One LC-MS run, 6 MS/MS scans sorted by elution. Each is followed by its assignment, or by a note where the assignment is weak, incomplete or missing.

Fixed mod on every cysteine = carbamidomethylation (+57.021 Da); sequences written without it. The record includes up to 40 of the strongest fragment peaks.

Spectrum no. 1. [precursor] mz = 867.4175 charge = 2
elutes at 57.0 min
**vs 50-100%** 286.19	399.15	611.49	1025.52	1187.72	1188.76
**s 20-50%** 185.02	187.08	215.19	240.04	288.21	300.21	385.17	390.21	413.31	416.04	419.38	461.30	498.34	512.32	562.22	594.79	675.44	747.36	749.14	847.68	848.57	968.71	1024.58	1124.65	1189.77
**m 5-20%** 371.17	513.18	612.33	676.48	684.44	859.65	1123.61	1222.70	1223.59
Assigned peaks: 461.30 -> y4 | 675.44 -> y6 | 847.68 -> y8 | 1187.72 -> y11 | 419.38 -> b4 | 215.19 -> b2-H2O | 684.44 -> b7-NH3 | 676.48 -> y6 M+1 | 848.57 -> y8 M+1
Leading candidate: MTGEQPGWTALTGQTR
Chance of being right: 0.90
Not ruled out: none

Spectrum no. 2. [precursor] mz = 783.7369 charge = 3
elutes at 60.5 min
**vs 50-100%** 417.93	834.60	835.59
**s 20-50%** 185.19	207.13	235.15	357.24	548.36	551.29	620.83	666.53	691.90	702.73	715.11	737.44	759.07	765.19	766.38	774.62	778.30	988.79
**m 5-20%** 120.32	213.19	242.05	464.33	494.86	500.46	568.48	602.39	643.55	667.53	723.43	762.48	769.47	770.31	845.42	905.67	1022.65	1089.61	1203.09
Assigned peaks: 551.29 -> y5 | 666.53 -> y6 | 737.44 -> y7 | 834.60 -> y8 | 417.93 -> y8 2+ | 905.67 -> y9 | 1022.65 -> y20 2+ | 235.15 -> b2 | 774.62 -> b8 | 988.79 -> b10 | 494.86 -> b10 2+ | 1089.61 -> b11 | 207.13 -> a2 | 120.32 -> imm(F) | 667.53 -> y6 M+1 | 835.59 -> y8 M+1
Leading candidate: SFAAGRPSTLTLQNAPADAFTGR
Chance of being right: 0.99
Not ruled out: none

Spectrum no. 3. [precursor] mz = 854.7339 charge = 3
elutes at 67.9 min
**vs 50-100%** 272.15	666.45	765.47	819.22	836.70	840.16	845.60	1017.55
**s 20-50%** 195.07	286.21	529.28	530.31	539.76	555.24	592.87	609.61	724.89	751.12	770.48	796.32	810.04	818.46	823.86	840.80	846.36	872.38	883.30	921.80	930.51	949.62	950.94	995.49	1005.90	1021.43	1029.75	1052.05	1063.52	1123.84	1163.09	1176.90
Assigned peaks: nothing assigned
Leading candidate: unknown

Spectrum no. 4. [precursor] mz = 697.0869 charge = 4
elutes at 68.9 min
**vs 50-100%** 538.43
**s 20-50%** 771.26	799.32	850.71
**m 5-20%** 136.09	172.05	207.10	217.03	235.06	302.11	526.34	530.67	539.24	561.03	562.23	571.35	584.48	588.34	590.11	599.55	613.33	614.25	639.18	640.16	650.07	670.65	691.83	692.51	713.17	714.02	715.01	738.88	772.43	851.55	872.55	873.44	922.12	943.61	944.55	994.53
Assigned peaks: nothing assigned
Leading candidate: no confident match

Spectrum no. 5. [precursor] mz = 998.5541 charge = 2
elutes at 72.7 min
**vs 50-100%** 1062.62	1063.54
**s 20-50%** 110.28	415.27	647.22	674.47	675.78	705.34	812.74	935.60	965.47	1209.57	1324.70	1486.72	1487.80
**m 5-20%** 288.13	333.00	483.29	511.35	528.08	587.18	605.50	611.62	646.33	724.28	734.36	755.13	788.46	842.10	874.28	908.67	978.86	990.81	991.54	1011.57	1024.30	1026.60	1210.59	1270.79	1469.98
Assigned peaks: nothing assigned
Leading candidate: none found

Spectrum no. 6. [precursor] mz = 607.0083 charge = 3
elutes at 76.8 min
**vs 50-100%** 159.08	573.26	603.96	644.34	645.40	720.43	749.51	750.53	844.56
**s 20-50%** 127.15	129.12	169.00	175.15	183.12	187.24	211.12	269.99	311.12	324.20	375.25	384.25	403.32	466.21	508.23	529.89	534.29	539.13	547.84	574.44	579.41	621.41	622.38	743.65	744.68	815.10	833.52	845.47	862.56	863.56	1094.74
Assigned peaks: 175.15 -> y1 | 573.26 -> y5 | 644.34 -> y6 | 743.65 -> y7 | 844.56 -> y8 | 508.23 -> b5 | 621.41 -> b6 | 311.12 -> b6 2+ | 375.25 -> b7 2+ | 862.56 -> b8 | 539.13 -> b10 2+ | 529.89 -> b10-H2O 2+ | 749.51 -> b7 or y14 2+ | 574.44 -> y5 M+1 | 845.47 -> y8 M+1
Leading candidate: HIADALQLLTVAPEATR
Chance of being right: 0.90
Not ruled out: HIADALQLLSIAPEATR 0.05

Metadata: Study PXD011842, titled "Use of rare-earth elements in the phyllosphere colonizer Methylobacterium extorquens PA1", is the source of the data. The sample is from Methylorubrum extorquens PA1. Conditions of this sample: strain: PA1; material: bacterial cells. The digest was prepared with trypsin. The spectra come from Orbitrap Fusion, and fragmentation was by HCD. Fragment tolerance: 0.5 m/z.